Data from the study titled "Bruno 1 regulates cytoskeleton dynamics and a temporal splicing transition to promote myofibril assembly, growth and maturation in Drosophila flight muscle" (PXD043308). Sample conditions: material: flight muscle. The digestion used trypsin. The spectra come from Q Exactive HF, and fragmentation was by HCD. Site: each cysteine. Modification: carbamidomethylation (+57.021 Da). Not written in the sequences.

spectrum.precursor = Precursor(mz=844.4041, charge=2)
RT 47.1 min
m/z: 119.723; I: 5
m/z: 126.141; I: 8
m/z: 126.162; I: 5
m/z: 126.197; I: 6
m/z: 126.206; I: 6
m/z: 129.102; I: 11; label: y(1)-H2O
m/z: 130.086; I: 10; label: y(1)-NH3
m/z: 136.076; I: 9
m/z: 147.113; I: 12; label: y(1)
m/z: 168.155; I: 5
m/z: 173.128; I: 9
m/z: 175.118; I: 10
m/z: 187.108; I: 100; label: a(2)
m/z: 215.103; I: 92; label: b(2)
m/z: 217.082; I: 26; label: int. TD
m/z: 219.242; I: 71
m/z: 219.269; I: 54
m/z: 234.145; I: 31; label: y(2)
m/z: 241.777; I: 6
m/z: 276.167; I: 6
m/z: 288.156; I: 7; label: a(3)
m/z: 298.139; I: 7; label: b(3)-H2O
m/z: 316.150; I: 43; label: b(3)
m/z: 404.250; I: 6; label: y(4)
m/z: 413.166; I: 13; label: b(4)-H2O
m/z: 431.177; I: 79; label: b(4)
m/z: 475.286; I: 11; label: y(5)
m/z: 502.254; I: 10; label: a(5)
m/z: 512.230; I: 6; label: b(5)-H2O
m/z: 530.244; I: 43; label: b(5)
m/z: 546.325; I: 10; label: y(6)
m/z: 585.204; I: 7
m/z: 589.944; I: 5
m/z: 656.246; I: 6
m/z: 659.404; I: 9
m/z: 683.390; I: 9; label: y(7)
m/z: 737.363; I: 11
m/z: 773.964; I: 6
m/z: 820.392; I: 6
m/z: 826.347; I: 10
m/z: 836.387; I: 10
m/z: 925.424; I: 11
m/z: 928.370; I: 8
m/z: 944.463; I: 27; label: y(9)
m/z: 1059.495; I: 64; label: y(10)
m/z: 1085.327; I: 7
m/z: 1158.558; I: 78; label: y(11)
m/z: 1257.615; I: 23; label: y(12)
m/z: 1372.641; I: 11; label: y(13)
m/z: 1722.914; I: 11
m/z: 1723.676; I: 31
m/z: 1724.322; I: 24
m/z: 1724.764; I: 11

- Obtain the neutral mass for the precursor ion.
  A neutral mass of 1686.794 Da follows from (m/z − 1.00728) × 2.

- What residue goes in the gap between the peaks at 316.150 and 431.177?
  Observed 115.027, residue mass 115.027, matched to aspartate (D).

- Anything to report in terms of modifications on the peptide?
  No, none to report.

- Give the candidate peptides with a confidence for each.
  DVTDVVDTCHAAGISK 99%

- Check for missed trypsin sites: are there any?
  It has none.

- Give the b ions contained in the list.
  b2, b3, b4 and b5.

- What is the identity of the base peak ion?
  m/z 187.108, ion a(2), the first 2 residues (DV), charge 1+, minus CO.

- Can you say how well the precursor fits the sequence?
  Referenced to the computed m/z of 844.4014, the error is +3.2 ppm.